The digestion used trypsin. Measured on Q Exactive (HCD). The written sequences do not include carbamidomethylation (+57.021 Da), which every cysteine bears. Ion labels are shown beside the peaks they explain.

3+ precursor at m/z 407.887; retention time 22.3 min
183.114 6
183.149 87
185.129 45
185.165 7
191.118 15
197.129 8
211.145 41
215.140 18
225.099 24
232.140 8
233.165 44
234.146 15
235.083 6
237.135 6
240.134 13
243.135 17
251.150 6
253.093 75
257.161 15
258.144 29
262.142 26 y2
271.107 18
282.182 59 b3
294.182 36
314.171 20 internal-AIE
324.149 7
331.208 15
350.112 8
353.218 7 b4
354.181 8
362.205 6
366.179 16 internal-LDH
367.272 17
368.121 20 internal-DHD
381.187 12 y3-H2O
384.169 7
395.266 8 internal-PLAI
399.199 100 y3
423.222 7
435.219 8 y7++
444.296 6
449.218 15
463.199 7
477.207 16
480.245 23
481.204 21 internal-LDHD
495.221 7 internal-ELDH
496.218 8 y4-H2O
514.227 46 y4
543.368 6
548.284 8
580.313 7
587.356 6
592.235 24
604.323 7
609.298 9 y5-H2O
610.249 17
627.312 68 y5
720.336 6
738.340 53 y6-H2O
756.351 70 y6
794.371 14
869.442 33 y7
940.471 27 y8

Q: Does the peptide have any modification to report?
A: Negative.

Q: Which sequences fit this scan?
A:
1. APLAIELDHDK	99%